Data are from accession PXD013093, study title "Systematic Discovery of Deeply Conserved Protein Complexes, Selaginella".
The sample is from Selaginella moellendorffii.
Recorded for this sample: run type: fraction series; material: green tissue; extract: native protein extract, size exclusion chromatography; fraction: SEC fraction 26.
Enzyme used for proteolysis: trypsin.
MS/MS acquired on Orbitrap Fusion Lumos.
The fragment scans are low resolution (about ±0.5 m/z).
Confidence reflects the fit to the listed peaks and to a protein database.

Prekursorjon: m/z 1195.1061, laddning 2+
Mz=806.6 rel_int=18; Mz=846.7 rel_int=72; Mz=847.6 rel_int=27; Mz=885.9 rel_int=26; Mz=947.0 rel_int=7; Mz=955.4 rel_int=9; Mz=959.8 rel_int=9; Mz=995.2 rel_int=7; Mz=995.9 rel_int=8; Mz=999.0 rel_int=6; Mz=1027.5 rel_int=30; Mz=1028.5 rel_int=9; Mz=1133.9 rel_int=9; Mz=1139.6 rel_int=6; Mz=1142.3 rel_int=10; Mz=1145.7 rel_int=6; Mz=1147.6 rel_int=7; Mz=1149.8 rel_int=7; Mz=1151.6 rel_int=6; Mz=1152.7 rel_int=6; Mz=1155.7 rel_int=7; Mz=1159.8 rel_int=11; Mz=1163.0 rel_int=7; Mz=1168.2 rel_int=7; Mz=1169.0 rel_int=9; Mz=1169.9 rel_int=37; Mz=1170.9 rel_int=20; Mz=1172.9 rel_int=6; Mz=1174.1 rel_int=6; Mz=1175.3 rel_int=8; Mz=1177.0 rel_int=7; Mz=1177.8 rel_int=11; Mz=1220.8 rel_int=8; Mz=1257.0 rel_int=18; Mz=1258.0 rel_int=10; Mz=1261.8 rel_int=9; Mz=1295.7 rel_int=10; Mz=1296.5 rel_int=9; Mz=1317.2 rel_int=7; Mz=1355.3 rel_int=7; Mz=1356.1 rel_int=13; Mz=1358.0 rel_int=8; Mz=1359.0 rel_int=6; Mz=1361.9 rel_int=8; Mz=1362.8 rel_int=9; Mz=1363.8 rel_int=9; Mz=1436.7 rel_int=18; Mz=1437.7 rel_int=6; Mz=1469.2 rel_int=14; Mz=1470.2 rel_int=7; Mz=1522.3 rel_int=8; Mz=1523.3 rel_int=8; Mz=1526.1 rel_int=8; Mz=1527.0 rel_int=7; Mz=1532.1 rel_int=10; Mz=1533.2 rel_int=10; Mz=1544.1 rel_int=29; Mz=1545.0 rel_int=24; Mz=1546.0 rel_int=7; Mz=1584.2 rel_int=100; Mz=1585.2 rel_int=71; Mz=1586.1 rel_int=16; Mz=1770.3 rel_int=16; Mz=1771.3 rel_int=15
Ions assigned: 846.7 is y7, 959.8 is y8, 1169.9 is y10, 1257.0 is y11, 1358.0 is y12, 1584.2 is y14, 1770.3 is y15, 885.9 is y15^2+, 806.6 is b6, 1133.9 is b9, 1220.8 is b10, 1544.1 is b13, 1526.1 is b13-H2O, 847.6 is y7 M+1, 1170.9 is y10 M+1, 1258.0 is y11 M+1, 1359.0 is y12 M+1, 1527.0 is b13-H2O M+1, 1545.0 is b13 M+1, 1585.2 is y14 M+1, 1771.3 is y15 M+1
Peptide: YIDEVWPETSPLLPQDAFLR
Probability correct: 0.90
Other contenders: none found
Chemical formula: C112H165N25O33; Calculated monoisotopic mass: 2388.2002 Da; Precursor error: -1.1 ppm; Neutral mass: 2388.198 Da; Specificity: one end was not made by the enzyme